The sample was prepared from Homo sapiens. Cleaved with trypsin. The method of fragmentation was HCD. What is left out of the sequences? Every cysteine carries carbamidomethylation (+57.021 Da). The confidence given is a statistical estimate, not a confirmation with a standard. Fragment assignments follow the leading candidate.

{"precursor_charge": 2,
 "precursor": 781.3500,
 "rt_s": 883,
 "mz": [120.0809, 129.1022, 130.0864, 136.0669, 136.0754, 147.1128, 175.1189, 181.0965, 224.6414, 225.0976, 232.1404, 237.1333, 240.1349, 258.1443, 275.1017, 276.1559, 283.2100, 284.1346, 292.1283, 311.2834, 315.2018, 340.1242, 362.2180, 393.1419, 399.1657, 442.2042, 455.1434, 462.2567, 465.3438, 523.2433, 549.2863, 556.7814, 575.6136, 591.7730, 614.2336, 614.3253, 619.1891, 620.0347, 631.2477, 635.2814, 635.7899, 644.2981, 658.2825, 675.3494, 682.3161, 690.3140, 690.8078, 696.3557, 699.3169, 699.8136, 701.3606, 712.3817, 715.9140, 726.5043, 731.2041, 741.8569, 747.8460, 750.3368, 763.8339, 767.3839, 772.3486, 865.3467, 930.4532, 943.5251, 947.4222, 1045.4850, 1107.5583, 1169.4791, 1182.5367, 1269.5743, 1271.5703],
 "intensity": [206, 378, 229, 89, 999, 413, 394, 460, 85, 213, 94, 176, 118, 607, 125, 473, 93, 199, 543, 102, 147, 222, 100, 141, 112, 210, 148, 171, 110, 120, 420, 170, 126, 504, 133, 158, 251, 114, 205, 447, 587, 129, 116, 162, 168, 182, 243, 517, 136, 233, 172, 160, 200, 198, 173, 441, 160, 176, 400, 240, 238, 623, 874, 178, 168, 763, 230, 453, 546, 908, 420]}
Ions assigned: 147.1128 (y1), 276.1559 (y2), 462.2567 (y4), 549.2863 (y5), 696.3557 (y6), 767.3839 (y7), 930.4532 (y8), 1045.4850 (y9), 523.2433 (y9(2+)), 1182.5367 (y10), 591.7730 (y10(2+)), 1269.5743 (y11), 635.2814 (y11(2+)), 699.3169 (y12(2+)), 292.1283 (b2), 631.2477 (b5), 865.3467 (b7), 129.1022 (y1-18), 130.0864 (y1-17), 258.1443 (y2-18), 690.3140 (y12-18(2+)), 690.8078 (y12-17(2+)), 275.1017 (b2-17), 225.0976 (internal SH), 340.1242 (internal SHD), 120.0809 (imm F), 136.0754 (imm Y), 699.8136 (y12(2+)+i)
ID: YQSHDYAFSSVEK as its M+1 isotope [0.90]
Formula: C70H97N17O24 | Calculated monoisotopic mass: 1559.6892 Da | Matched intensity: 57% | Source protein: Prenylcysteine oxidase 1 (PCYOX1, Q9UHG3) | Neutral mass: 1560.685 Da (M+1 peak)